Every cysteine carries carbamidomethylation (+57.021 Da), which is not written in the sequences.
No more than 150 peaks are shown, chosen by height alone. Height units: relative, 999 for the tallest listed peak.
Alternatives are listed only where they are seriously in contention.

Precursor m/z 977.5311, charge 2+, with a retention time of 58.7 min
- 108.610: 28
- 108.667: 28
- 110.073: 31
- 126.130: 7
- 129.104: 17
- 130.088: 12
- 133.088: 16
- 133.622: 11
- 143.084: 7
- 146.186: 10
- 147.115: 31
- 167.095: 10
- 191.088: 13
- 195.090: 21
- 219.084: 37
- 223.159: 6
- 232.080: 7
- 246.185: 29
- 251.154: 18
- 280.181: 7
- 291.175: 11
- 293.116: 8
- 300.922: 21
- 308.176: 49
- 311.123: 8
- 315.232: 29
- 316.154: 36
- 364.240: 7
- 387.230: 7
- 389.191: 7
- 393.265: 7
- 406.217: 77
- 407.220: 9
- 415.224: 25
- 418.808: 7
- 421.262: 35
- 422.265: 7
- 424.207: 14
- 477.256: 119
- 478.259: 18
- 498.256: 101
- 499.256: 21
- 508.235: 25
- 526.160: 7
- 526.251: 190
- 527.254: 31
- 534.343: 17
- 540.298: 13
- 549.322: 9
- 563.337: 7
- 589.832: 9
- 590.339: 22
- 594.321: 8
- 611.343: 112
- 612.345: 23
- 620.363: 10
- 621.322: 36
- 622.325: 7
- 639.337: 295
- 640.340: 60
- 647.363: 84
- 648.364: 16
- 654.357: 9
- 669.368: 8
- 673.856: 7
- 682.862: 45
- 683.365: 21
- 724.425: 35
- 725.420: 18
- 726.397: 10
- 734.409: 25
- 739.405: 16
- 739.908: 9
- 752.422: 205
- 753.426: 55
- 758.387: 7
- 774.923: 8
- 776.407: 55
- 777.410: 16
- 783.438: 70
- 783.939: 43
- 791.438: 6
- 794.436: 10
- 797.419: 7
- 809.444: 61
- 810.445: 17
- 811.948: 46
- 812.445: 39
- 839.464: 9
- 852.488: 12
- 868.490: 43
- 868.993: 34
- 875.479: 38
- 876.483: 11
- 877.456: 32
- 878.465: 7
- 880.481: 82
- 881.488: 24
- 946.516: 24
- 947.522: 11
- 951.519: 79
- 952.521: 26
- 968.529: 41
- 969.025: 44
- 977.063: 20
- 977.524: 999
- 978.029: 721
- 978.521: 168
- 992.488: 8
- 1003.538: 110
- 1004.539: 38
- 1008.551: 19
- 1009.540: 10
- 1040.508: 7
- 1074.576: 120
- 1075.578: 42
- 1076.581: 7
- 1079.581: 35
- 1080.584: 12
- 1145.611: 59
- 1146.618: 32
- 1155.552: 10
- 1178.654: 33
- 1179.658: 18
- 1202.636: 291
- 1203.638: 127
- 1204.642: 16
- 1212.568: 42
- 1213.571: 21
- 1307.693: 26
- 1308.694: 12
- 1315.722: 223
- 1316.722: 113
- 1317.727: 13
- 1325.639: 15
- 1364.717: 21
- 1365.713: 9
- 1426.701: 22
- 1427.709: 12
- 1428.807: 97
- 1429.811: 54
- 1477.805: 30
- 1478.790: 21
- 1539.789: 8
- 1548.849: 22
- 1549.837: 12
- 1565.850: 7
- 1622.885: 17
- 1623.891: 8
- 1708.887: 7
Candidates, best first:
1. SMIGHLLGAAGAVEGIACVK: confident
Modified residues: only the fixed ones | Mass error: +15.4 ppm | Protein's organism: Carnobacterium divergens | Neutral mass: 1953.048 Da | Stretches of unproven order: S1-M2
Labelled peaks:
110.073,Imm-H
129.104,y1-H2O
130.088,y1-NH3
143.084,internal AA
147.115,y1
167.095,internal GH-CO
191.088,a2
195.090,internal GH
219.084,b2
223.159,internal HL-CO
232.080,internal AC
246.185,y2
251.154,internal HL
308.176,internal IGH
364.240,internal HLL
389.191,b4
406.217,y3
407.220,y3 isotope
421.262,internal IGHL
422.265,internal IGHL isotope
477.256,y4
478.259,y4 isotope
498.256,a5
499.256,a5 isotope
508.235,b5-H2O
526.251,b5
527.254,b5 isotope
540.298,b12²⁺
589.832,b13²⁺
590.339,y5
611.343,a6
612.345,a6 isotope
621.322,b6-H2O
622.325,b6-H2O isotope
639.337,b6
640.340,b6 isotope
647.363,y6
648.364,y6 isotope
654.357,b14²⁺
673.856,b15-H2O²⁺
682.862,b15²⁺
683.365,b15²⁺ isotope
724.425,a7
734.409,b7-H2O
739.405,b16²⁺
739.908,b16²⁺ isotope
752.422,b7
753.426,b7 isotope
774.923,b17²⁺
776.407,y7
777.410,y7 isotope
783.438,y16²⁺
783.939,y16²⁺ isotope
791.438,b8-H2O
809.444,b8
810.445,b8 isotope
811.948,y17²⁺
812.445,y17²⁺ isotope
852.488,a9
868.490,y18²⁺
868.993,y18²⁺ isotope
875.479,y8
876.483,y8 isotope
880.481,b9
881.488,b9 isotope
946.516,y9
947.522,y9 isotope
951.519,b10
952.521,b10 isotope
968.529,prec-H2O²⁺
969.025,prec-H2O²⁺ isotope
977.524,prec²⁺
978.029,prec²⁺ isotope
1003.538,y10
1004.539,y10 isotope
1008.551,b11
1074.576,y11
1075.578,y11 isotope
1076.581,y11 2nd isotope
1079.581,b12
1080.584,b12 isotope
1145.611,y12
1146.618,y12 isotope
1178.654,b13
1179.658,b13 isotope
1202.636,y13
1203.638,y13 isotope
1204.642,y13 2nd isotope
1307.693,b14
1308.694,b14 isotope
1315.722,y14
1316.722,y14 isotope
1317.727,y14 2nd isotope
1364.717,b15
1365.713,b15 isotope
1428.807,y15
1429.811,y15 isotope
1477.805,b16
1548.849,b17
1622.885,y17
1623.891,y17 isotope
1708.887,b18
Apparently also in the isolation window: SDLVITIGYDPIEYEAR, charge 2, m/z 977.51; its peaks: b3 316.154, b4 415.224, y7 877.456, y8 992.488, y9 1155.552, y10 1212.568, y12 1426.701, y13 1539.789

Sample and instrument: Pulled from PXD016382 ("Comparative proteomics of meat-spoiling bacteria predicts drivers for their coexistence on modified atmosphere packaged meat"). Recorded for this sample: material: bacterial cells; medium: meat simulation medium; time: exponential growth phase. Protease for the digest: trypsin. Spectra were acquired by HCD fragmentation; the instrument was Q Exactive HF-X.